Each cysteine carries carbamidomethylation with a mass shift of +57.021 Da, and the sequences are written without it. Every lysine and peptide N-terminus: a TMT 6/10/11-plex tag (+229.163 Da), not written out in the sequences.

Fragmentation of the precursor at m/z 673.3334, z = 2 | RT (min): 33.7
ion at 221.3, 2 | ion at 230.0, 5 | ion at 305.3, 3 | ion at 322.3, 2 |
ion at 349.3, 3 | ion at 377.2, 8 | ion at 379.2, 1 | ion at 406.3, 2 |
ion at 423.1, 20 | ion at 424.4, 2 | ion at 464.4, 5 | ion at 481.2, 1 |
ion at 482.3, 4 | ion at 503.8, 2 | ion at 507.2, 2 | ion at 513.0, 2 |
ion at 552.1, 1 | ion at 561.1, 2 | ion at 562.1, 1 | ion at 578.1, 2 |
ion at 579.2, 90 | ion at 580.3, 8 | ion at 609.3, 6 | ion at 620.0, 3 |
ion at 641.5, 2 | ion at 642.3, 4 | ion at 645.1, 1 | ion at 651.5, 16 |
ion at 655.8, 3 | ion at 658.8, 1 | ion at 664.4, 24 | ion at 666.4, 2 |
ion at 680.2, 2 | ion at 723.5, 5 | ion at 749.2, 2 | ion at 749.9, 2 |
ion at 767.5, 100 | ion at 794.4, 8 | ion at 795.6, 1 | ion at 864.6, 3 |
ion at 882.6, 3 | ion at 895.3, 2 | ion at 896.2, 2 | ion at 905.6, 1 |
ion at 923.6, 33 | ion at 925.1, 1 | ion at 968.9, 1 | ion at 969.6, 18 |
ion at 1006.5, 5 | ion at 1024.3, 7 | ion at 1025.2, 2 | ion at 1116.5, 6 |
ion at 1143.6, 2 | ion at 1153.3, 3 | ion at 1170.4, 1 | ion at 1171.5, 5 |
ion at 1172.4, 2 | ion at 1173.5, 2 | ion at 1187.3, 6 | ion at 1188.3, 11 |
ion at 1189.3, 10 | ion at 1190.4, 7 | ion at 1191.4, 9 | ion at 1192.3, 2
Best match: FSDSGAETFR - 99%
PTMs: only the fixed ones
Molecular formula: C56[13C]4H89N14[15N]O20
Error: +0.7 ppm
Cleavages seen: 9 of 9
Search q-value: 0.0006
Protein match: Capping protein-inhibiting regulator of actin dynamics (Cracd, Q5PR69)
Organism: Mus musculus
Assignments: y2 322.3; y3 423.1; y6 680.2; y7 767.5; y8 882.6; y9 969.6; b1 377.2; b2 464.4; b3 579.2; b5 723.5; b6 794.4; b7 923.6; b9 1171.5; y2-17 305.3; y3-17 406.3; y8-18 864.6; b8-18 1006.5; a1 349.3; a9 1143.6; precursor-18(2+) 664.4; b3 isotope 580.3; b6 isotope 795.6; b9 isotope 1172.4

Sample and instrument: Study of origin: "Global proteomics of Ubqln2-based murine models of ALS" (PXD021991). The study covers Homo sapiens and Mus musculus. Experimental condition: material: hippocampus; tmt channels: Ubqln2 knockout and wild type littermates mixed; method: TMT10-plex SPS-MS3, Orbitrap Fusion; fraction: 1. Proteins were cut into peptides with trypsin. Tandem mass spectra were obtained by CID. Expect fragment mass errors of up to 0.5 m/z.